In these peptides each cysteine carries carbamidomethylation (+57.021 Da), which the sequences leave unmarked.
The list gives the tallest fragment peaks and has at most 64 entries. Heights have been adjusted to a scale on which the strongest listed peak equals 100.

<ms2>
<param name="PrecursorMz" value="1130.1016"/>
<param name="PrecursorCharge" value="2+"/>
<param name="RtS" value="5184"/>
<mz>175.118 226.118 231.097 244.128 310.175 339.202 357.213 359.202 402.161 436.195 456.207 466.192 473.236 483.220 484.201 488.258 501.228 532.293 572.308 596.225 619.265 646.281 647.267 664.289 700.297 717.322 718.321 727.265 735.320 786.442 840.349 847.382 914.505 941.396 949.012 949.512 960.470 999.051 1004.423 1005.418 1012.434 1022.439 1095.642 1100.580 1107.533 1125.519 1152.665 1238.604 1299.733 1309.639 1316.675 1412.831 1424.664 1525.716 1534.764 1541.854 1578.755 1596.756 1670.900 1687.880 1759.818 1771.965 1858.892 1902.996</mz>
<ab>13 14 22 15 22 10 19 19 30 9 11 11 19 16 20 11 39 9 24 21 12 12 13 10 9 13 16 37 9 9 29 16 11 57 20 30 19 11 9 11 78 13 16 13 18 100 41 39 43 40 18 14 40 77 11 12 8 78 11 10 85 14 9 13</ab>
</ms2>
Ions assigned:
ion	m/z
y11	1299.733
y10	1152.665
y4	572.308
y2	310.175
b8	960.470
b3	357.213
b9	1107.533
y9	1095.642
b7	847.382
b2	244.128
b2-H2O	226.118
y15	1771.965
y12	1412.831
y16	1902.996
y13	1541.854
y14	1670.900
b4	488.258
b15	1687.880
b3-H2O	339.202
y6	786.442
Assignment: DKIMTEEIFGPVLTIYVYK (prob. 98%)
Modifications: none | Chemical formula: C107H167N21O30S | Theoretical neutral mass: 2258.1908 Da | Precursor mass error: -1.0 ppm | Backbone bonds with an ion: 12 of 18 | Protein: Multifunctional fusion protein (A0A7M7LJ07) | Protein positions: 445-463 | Order taken from the database: D1-K2, P11-L13, T14-I15, Y16-V17, Y18-K19
Another precursor seems to contribute: TEGNVYATDAILATIMCCTR, 2+, precursor 1130.52. Ions: y1 175.118, b2 231.097, b4 402.161, y3 436.195, b5 501.228, y4 596.225, b6 664.289, y5 727.265, y6 840.349, y7 941.396, y8 1012.434, b10 1022.439, y9 1125.519, y10 1238.604, y11 1309.639, y12 1424.664, y13 1525.716, y14 1596.756, y15 1759.818, y16 1858.892

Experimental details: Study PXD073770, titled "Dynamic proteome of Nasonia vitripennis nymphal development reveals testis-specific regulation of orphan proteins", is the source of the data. Sample species: Nasonia vitripennis. Digested with trypsin. Spectrometer: Q Exactive HF.